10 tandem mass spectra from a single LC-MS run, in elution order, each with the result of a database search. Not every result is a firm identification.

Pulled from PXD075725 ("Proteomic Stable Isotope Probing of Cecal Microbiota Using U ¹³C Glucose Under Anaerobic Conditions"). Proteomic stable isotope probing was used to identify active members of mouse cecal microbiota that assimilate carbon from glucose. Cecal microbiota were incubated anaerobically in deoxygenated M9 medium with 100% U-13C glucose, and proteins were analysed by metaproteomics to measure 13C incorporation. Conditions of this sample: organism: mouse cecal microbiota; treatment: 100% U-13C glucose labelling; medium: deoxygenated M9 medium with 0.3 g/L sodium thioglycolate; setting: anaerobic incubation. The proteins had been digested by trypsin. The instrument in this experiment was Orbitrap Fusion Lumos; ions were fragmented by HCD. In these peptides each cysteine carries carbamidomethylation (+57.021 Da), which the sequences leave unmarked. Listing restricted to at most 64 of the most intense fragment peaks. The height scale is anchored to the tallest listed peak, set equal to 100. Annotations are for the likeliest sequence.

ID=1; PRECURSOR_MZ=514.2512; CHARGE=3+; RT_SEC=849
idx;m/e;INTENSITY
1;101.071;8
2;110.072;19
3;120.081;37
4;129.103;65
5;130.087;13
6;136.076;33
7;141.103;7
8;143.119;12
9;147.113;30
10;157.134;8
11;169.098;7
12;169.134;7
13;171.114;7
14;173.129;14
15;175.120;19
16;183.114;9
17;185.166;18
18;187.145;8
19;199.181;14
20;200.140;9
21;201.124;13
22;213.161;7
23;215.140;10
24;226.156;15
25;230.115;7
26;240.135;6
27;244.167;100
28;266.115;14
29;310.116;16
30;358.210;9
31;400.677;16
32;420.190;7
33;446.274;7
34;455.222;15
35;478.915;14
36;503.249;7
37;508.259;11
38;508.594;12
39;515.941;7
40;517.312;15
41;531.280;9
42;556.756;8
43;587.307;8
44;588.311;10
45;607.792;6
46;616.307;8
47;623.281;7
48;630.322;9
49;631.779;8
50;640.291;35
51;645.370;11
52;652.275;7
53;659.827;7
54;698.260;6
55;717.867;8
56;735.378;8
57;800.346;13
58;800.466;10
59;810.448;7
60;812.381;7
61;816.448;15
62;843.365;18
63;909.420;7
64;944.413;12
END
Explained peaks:
* 101.071 = a1
* 110.072 = imm. H
* 129.103 = y1-H2O
* 130.087 = y1-NH3
* 136.076 = imm. Y
* 147.113 = y1
* 226.156 = y2-H2O
* 230.115 = int. ATG
* 244.167 = y2
* 266.115 = b3-NH3
* 310.116 = int. HGD
* 455.222 = b5
* 640.291 = b13-H2O 2+
Proposed sequence: QGPATGYAEIHGDPK [60%]

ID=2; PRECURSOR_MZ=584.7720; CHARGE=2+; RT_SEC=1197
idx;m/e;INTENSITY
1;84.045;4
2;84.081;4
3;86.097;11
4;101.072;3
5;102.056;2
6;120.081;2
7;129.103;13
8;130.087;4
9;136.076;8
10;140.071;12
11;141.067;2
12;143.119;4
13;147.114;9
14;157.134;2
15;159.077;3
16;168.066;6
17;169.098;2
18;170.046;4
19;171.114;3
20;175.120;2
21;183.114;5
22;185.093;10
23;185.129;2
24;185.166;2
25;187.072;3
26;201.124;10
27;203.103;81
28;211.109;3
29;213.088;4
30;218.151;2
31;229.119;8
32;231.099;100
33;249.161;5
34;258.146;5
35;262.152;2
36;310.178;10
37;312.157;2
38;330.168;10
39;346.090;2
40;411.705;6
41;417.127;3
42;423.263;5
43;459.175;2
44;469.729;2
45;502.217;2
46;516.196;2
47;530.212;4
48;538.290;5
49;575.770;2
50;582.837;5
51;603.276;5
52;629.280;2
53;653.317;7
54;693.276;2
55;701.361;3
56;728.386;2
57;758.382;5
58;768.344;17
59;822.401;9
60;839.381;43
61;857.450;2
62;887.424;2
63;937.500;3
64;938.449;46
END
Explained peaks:
* 84.045 = imm. E-H2O
* 84.081 = imm. K-NH3
* 86.097 = imm. L/I
* 102.056 = imm. E
* 129.103 = y1-H2O
* 130.087 = y1-NH3
* 136.076 = imm. Y
* 143.119 = int. VA-CO
* 147.114 = y1
* 159.077 = int. AD-CO
* 171.114 = int. VA
* 187.072 = int. AD
* 201.124 = int. EV-CO
* 203.103 = a2
* 211.109 = int. EV-H2O
* 213.088 = b2-H2O
* 229.119 = int. EV
* 231.099 = b2
* 310.178 = y2
* 312.157 = b3-H2O
* 330.168 = b3
* 346.090 = int. DDD
* 417.127 = int. ADDD
* 423.263 = y3
* 459.175 = int. DDDL
* 469.729 = y8 2+
* 538.290 = y4
* 575.770 = parent-H2O 2+
* 653.317 = y5
* 768.344 = y6
* 839.381 = y7
* 938.449 = y8
Proposed sequence: TEVADDDLYK [99%]

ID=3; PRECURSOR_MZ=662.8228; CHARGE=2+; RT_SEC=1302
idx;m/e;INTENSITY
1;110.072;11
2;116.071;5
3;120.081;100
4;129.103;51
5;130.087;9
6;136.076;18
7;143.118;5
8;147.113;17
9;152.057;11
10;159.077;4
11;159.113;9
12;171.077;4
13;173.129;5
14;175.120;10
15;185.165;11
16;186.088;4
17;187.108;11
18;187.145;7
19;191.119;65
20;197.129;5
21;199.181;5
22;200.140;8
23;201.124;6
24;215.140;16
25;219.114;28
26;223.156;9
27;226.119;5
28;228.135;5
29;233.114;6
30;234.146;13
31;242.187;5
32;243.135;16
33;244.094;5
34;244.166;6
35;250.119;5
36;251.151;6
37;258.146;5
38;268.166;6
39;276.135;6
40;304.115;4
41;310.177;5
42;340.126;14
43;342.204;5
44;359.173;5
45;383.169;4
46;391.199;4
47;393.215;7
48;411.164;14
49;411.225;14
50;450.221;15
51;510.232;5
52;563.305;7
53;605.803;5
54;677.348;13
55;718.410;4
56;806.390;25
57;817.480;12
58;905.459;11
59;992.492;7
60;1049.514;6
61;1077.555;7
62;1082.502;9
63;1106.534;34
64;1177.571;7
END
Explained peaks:
* 120.081 = imm. F
* 129.103 = y1-H2O
* 130.087 = y1-NH3
* 147.113 = y1
* 159.113 = int. SV-CO
* 173.129 = int. LS-CO
* 186.088 = int. AGG
* 187.108 = int. SV
* 191.119 = a2
* 200.140 = int. NL-CO
* 201.124 = int. LS
* 219.114 = b2
* 228.135 = int. NL
* 234.146 = y2
* 244.094 = int. EN
* 276.135 = b3
* 304.115 = int. SES
* 450.221 = y4
* 563.305 = y5
* 677.348 = y6
* 806.390 = y7
* 905.459 = y8
* 992.492 = y9
* 1049.514 = y10
* 1106.534 = y11
* 1177.571 = y12
Proposed sequence: FAGGSVENLSESK [99%]

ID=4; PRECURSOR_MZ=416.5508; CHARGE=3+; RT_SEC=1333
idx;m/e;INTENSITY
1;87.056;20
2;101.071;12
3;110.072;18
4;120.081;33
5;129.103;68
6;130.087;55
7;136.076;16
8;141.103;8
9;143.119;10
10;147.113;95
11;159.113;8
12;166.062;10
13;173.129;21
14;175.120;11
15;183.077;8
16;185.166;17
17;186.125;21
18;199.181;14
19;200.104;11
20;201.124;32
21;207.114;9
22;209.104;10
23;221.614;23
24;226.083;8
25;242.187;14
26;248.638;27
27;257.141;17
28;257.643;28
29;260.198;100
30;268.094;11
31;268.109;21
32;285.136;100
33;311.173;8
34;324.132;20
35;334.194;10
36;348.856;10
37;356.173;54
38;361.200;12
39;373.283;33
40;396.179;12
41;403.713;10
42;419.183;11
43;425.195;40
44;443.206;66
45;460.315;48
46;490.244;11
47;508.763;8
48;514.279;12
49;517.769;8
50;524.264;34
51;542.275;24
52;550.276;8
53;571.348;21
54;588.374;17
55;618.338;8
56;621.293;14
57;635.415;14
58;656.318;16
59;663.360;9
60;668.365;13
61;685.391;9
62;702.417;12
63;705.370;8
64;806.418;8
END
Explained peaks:
* 87.056 = a1
* 175.120 = y1
* 186.125 = a2
* 361.200 = y2
* 403.713 = y6 2+
* 490.244 = y3
* 508.763 = y8-H2O 2+
* 517.769 = y8 2+
* 618.338 = y4
* 705.370 = y5
* 806.418 = y6
Proposed sequence: NVDLTSKEWR [90%]
Further peaks fit a co-eluting peptide: FHASVNQSILK, 3+, precursor 415.23. Ions: y1 147.113, y2 260.198, b2 285.136, b3 356.173, y3 373.283, b4 443.206, y4 460.315, b5 542.275, y5 588.374, b6 656.318, y6 702.417

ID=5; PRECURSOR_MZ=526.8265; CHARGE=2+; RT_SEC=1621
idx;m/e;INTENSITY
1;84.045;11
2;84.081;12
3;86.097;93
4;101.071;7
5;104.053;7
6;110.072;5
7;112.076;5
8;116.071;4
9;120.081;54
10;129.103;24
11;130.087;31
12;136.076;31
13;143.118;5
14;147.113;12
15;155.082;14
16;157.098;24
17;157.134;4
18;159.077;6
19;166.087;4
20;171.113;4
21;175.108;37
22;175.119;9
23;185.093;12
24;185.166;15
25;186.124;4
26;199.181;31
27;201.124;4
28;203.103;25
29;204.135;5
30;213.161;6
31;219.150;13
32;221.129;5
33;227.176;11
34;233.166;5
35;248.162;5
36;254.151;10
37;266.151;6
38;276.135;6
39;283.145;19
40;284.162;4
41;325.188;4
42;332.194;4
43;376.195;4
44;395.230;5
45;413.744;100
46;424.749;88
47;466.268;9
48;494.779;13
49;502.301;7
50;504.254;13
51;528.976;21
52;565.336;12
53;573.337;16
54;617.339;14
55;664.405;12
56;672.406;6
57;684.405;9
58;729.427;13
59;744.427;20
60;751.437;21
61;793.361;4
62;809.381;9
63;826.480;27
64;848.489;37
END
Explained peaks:
* 84.045 = imm. Q-NH3
* 84.081 = imm. K-NH3
* 86.097 = imm. L/I
* 101.071 = imm. Q
* 129.103 = y1-H2O
* 130.087 = y1-NH3
* 147.113 = y1
* 186.124 = y2-H2O
* 199.181 = a2
* 204.135 = y2
* 227.176 = b2
* 254.151 = int. PGV
* 325.188 = int. PGVA
* 332.194 = y3
* 413.744 = y9 2+
* 502.301 = y5
* 573.337 = y6
* 672.406 = y7
* 729.427 = y8
* 826.480 = y9
Proposed sequence: ILPGVAAVQGK [99%]

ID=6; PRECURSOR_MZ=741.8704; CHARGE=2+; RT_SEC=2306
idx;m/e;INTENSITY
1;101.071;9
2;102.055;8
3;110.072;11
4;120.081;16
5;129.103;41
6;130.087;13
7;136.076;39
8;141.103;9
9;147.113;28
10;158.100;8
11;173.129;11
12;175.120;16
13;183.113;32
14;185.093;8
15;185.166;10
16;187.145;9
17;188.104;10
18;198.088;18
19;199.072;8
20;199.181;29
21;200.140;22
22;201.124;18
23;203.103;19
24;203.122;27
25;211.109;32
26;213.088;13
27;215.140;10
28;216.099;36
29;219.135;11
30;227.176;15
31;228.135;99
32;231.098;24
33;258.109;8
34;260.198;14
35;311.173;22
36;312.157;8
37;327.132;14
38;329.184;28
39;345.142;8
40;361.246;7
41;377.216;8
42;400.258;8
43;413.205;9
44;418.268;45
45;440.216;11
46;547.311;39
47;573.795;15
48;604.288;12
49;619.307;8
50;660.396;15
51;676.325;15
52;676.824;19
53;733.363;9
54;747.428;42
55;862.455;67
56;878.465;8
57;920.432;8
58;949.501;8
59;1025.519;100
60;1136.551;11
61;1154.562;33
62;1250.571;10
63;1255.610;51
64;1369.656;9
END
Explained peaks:
* 102.055 = imm. E
* 129.103 = y1-H2O
* 130.087 = y1-NH3
* 136.076 = imm. Y
* 147.113 = y1
* 173.129 = int. SI-CO
* 183.113 = int. SI-H2O
* 187.145 = int. TI-CO
* 188.104 = int. NT-CO
* 198.088 = int. NT-H2O
* 200.140 = a2
* 201.124 = int. SI
* 203.103 = int. TE-CO
* 211.109 = b2-NH3
* 213.088 = int. TE-H2O
* 215.140 = int. TI
* 216.099 = int. NT
* 228.135 = b2
* 231.098 = int. TE
* 260.198 = y2
* 311.173 = b3-H2O
* 312.157 = b3-NH3
* 327.132 = int. NTE-H2O
* 329.184 = b3
* 345.142 = int. NTE
* 361.246 = y3
* 400.258 = y4-H2O
* 418.268 = y4
* 440.216 = b4-H2O
* 547.311 = y5
* 619.307 = y11-H2O 2+
* 660.396 = y6
* 676.325 = y12-H2O 2+
* 676.824 = y12-NH3 2+
* 733.363 = parent-NH3 2+
* 747.428 = y7
* 862.455 = y8
* 1025.519 = y9
* 1136.551 = y10-H2O
* 1154.562 = y10
* 1255.610 = y11
* 1369.656 = y12
Proposed sequence: INTEYDSIEGTIK [99%]

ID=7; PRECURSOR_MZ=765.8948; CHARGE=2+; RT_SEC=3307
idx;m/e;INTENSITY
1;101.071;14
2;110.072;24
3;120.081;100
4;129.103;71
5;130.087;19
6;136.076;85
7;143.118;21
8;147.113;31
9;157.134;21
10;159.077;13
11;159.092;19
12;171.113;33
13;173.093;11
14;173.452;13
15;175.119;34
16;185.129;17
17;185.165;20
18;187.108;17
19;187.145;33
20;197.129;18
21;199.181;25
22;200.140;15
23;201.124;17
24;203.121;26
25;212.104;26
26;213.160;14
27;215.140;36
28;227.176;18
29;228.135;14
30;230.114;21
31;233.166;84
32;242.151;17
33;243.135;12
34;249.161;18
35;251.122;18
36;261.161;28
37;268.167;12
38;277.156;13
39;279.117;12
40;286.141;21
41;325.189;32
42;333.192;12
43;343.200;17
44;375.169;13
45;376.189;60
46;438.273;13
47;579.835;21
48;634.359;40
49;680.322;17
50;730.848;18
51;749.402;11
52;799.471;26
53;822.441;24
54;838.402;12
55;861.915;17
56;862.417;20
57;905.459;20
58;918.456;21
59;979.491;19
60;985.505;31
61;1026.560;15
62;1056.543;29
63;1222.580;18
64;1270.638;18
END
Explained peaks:
* 120.081 = imm. F
* 129.103 = y1-H2O
* 130.087 = y1-NH3
* 136.076 = imm. Y
* 147.113 = y1
* 233.166 = a2
* 261.161 = b2
* 286.141 = int. DVA
* 375.169 = int. PNY
* 376.189 = b3
* 634.359 = y5
* 822.441 = y7
* 985.505 = y8
* 1056.543 = y9
* 1270.638 = y11
Proposed sequence: FIDVAYSTPNYLK [99%]
Further peaks fit a co-eluting peptide: LGATIIYVTHDQTEAMTLGTR, 3+, precursor 764.39. Ions: b2 171.113, y1 175.119, b3 242.151, y3 333.192, b4 343.200, y7 749.402, y9 979.491, y11 1222.580

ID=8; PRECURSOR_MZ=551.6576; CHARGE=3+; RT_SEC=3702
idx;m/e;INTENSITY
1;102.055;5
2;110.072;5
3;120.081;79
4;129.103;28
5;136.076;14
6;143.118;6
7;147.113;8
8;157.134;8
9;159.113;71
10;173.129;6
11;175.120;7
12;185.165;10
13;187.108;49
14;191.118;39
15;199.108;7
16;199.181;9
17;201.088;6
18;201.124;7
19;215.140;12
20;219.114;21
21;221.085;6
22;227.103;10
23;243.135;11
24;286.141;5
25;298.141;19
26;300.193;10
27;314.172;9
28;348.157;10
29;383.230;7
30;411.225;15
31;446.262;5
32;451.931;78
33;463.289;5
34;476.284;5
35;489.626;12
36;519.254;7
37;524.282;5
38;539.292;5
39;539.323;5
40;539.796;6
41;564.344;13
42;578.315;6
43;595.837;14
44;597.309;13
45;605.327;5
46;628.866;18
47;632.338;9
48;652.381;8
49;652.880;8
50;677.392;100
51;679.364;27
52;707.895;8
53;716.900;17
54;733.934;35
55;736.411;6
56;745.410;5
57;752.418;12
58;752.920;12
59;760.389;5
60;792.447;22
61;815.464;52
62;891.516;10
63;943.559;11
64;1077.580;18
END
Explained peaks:
* 102.055 = imm. E
* 159.113 = a2
* 175.120 = y1
* 187.108 = b2
* 298.141 = int. PEA
* 300.193 = b3
* 314.172 = int. EAL
* 411.225 = int. LPEA
* 451.931 = y12 3+
* 476.284 = y4
* 489.626 = y13 3+
* 539.323 = int. PEALK
* 564.344 = y10 2+
* 605.327 = y5
* 628.866 = y11 2+
* 677.392 = y12 2+
* 733.934 = y13 2+
* 815.464 = y7
* 943.559 = y8
Proposed sequence: SVLPEALKPLETLSR [99%]

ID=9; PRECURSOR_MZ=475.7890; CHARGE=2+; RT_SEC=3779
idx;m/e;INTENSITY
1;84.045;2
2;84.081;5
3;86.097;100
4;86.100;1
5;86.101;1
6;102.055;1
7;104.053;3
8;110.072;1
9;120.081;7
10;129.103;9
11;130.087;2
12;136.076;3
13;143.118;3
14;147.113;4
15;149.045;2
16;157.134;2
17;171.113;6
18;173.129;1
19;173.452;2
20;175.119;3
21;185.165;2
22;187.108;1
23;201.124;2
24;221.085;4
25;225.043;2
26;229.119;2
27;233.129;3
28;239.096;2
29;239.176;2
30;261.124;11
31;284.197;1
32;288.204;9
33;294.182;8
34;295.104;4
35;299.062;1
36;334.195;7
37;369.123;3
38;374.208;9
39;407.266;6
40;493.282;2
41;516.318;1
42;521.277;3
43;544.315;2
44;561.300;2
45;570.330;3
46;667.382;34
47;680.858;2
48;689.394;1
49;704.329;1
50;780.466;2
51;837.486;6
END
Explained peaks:
* 84.081 = imm. K-NH3
* 86.097 = imm. L/I
* 120.081 = imm. F
* 129.103 = y1-H2O
* 130.087 = y1-NH3
* 136.076 = imm. Y
* 143.118 = a2
* 147.113 = y1
* 171.113 = b2
* 233.129 = int. PY-CO
* 261.124 = int. PY
* 284.197 = b3
* 294.182 = y2
* 334.195 = y5 2+
* 374.208 = int. IPY
* 407.266 = y3
* 516.318 = a5
* 521.277 = int. PYIF
* 544.315 = b5
* 570.330 = y4
* 667.382 = y5
* 780.466 = y6
* 837.486 = y7
Proposed sequence: LGIPYIFK [99%]

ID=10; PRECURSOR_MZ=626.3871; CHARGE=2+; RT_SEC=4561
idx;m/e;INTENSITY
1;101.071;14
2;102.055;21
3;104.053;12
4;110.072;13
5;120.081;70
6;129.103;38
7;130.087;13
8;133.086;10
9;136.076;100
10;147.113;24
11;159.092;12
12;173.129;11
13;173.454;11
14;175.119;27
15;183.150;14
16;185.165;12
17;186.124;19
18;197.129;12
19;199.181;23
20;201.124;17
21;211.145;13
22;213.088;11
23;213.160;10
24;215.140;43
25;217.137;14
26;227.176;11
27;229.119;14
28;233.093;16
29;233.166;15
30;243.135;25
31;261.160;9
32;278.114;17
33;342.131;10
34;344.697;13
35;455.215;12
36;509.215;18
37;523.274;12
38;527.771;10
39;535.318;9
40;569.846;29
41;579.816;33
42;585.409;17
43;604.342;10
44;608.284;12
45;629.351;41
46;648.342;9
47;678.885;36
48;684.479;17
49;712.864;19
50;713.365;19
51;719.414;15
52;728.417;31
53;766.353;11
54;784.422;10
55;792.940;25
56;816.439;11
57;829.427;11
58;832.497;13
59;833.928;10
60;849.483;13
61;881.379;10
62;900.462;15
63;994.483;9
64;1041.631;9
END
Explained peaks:
* 102.055 = imm. E
* 175.119 = y1
* 183.150 = a2
* 211.145 = b2
* 455.215 = b4
* 569.846 = y10 2+
* 585.409 = y5
* 684.479 = y6
* 1041.631 = y9
Proposed sequence: IPDELVIAILR [90%]